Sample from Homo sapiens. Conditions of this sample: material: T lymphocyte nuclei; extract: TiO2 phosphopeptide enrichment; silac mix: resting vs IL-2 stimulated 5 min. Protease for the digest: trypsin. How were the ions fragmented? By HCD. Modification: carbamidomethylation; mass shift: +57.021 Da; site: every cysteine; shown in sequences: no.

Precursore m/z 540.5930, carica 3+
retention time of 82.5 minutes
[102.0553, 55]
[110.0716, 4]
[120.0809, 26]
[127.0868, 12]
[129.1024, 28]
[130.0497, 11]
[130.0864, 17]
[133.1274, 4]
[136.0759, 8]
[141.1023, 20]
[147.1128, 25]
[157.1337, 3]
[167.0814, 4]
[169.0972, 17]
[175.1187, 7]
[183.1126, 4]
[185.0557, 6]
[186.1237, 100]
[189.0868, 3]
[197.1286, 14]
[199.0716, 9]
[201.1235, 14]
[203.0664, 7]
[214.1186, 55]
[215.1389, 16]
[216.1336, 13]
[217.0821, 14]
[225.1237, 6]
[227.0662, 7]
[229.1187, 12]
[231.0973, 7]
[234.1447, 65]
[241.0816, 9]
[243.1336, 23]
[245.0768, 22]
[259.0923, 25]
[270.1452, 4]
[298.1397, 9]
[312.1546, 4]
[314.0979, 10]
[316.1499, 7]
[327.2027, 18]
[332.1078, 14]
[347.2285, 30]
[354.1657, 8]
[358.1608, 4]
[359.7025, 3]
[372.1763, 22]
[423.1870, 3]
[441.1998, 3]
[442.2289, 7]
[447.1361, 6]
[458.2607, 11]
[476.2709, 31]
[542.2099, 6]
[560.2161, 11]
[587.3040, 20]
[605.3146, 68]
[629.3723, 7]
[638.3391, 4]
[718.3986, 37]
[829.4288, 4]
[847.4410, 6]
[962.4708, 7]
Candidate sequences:
1. NVLDSEDEIEELSK | 99%
Mods: none; Precursor error: -0.1 ppm; Intensity explained: 83%; Bond coverage: 11 of 13; Source protein: Chitinase domain-containing protein 1 (CHID1, Q9BWS9); Protein positions: 162-175
Assignments: immonium E = 102.0553, y1-H2O = 129.1024, y1-NH3 = 130.0864, y1 = 147.1128, int(LS-H2O) = 183.1126, int(DS-H2O) = 185.0557, a2 = 186.1237, int(SE-CO) = 189.0868, int(SE-H2O) = 199.0716, int(LS) = 201.1235, int(DS) = 203.0664, b2 = 214.1186, int(EI-CO) = 215.1389, y2-H2O = 216.1336, int(SE) = 217.0821, int(EI-H2O) = 225.1237, int(ED-H2O) = 227.0662, int(LD) = 229.1187, int(EE-CO) = 231.0973, y2 = 234.1447, int(EE-H2O) = 241.0816, int(EI) = 243.1336, int(ED) = 245.0768, int(EE) = 259.0923, int(LDS-H2O) = 298.1397, int(DSE-H2O) = 314.0979, int(LDS) = 316.1499, b3 = 327.2027, int(DSE) = 332.1078, y3 = 347.2285, int(EIE-H2O) = 354.1657, int(DEI) = 358.1608, y6++ = 359.7025, int(EIE) = 372.1763, b4 = 442.2289, int(DSED) = 447.1361, y4-H2O = 458.2607, y4 = 476.2709, y5-H2O = 587.3040, y5 = 605.3146, y6 = 718.3986, y7-H2O = 829.4288, y7 = 847.4410, y8 = 962.4708